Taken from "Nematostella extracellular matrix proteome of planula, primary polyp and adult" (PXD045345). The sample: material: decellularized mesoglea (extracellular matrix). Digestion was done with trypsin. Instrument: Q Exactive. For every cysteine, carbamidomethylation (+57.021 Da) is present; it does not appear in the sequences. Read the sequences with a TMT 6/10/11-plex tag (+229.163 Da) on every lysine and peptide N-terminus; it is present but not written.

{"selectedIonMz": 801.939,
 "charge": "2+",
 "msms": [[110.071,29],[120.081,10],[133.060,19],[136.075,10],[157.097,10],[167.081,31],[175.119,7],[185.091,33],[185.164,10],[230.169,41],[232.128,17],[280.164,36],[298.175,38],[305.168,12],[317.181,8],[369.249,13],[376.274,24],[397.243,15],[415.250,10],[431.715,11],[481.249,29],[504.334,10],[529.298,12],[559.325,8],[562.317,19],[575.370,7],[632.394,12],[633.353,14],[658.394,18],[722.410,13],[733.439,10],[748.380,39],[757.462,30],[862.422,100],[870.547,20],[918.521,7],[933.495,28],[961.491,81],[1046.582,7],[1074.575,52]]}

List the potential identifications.
GQFADNVLPSIVN 0.99

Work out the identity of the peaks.
- immonium F, 120.081
- y1, 133.060
- int(PS-CO), 157.097
- int(PS-H2O), 167.081
- int(PS), 185.091
- cleaved tag, 230.169
- y2, 232.128
- int(LPS-H2O), 280.164
- int(LPS), 298.175
- int(VLPS), 397.243
- b2, 415.250
- y5, 529.298
- b3, 562.317
- b4, 633.353
- b5, 748.380
- b6, 862.422
- a7, 933.495
- b7, 961.491
- a8, 1046.582
- b8, 1074.575

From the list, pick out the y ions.
y1, y2 and y5.